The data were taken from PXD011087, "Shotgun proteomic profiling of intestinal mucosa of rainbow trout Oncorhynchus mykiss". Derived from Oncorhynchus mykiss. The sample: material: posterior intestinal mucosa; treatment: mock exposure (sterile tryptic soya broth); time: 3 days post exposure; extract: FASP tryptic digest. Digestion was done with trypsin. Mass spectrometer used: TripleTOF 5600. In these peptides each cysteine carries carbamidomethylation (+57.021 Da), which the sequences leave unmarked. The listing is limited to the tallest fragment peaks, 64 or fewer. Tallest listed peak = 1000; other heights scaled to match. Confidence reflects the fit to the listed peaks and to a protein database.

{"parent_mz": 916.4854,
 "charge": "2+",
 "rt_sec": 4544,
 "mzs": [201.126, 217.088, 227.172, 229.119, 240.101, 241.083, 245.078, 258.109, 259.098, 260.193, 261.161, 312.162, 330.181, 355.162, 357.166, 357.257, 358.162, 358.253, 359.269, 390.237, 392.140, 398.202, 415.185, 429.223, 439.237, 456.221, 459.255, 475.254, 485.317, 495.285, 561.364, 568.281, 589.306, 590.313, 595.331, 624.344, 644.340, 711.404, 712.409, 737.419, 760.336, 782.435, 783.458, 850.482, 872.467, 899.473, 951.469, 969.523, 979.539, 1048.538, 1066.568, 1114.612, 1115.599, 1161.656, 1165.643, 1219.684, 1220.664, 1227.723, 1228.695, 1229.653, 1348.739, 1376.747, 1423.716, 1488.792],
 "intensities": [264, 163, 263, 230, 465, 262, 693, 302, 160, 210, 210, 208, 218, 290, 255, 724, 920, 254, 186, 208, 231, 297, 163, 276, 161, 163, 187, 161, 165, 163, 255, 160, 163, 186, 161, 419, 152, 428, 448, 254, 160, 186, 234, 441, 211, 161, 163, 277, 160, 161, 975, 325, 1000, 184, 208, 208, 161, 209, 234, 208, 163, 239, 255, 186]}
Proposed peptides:
1. EDLVFIFWAPEGAPLK | confident, 98%
Mods: none
Mass error: +0.3 ppm
Matched intensity: 32%
Observed mass: 1830.956 Da
Residues the ladder does not order: E1-D2, V4-F5, F7-W8, P10-E11, G12-A13, L15-K16
Labelled peaks: internal EGA-H2O = 240.10, b2 = 245.08, internal EGA = 258.11, y2 = 260.19, internal APEG = 355.16, y3 = 357.26, b3 = 358.16, internal DLVF = 475.25, y5 = 485.32, y7 = 711.40, y8 = 782.44, y10 = 1115.60, y11 = 1228.70